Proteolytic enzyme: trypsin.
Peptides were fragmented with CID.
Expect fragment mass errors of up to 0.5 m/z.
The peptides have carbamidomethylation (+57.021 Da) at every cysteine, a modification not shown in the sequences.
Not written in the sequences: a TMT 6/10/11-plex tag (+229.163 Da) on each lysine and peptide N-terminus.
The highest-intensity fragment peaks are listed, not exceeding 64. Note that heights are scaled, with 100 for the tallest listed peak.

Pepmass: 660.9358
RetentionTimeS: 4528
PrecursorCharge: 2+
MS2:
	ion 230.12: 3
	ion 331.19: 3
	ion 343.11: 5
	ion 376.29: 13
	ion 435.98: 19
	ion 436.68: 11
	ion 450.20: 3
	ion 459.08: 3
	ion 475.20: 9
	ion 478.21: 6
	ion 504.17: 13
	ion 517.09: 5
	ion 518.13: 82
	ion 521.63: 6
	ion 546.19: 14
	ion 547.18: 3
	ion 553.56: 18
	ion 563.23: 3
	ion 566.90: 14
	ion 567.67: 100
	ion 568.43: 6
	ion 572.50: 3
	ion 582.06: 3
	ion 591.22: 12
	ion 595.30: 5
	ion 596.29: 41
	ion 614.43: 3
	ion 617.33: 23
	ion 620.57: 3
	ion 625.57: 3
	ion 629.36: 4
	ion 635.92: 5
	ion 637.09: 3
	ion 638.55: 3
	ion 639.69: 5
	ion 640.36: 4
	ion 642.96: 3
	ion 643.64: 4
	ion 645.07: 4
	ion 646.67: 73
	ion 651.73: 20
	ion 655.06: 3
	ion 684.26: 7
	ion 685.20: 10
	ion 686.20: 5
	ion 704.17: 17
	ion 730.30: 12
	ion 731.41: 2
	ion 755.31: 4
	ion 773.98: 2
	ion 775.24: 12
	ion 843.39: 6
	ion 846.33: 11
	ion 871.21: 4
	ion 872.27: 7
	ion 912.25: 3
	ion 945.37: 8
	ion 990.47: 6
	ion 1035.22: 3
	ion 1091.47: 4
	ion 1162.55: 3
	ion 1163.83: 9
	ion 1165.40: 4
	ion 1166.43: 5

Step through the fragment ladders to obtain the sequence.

The precursor ion (m/z 660.9358, charge 2+) has a neutral mass of 1319.857 Da.

y ladder, starting at 19.018 for water plus a proton, read from the C-terminus:
y1 376.29: +357.27 = K(+229.16)
y2 475.20: +98.91 = V
y3 546.19: +70.99 = A
y4 617.33: +71.14 = A
y5 730.30: +112.97 = L/I
y6 843.39: +113.09 = L/I
y7 990.47: +147.08 = F
End of the y ladder to MH+: 330.39 = T with the terminal +229.16

b ladder from the N-terminus, baseline proton = 1.007:
b1 331.19: +330.18 = T with the terminal +229.16
b2 478.21: +147.02 = F
b3 591.22: +113.01 = L/I
b4 704.17: +112.95 = L/I
b5 775.24: +71.07 = A
b6 846.33: +71.09 = A
b7 945.37: +99.04 = V
Taking water and the last b ion from MH+ leaves 357.48 = K(+229.16)

The matching peptide is TFLLAAVK; 1319.858 Da is its calculated mass. The ladders do not distinguish L from I.

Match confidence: 99%
Peak identities:
617.33,y4
651.73,precursor-H2O²⁺
704.17,b4
546.19,y3
376.29,y1
591.22,b3
775.24,b5
730.30,y5
846.33,b6
475.20,y2
945.37,b7
843.39,y6
478.21,b2
990.47,y7
450.20,a2
547.18,y3+i
563.23,a3
331.19,b1
731.41,y5+i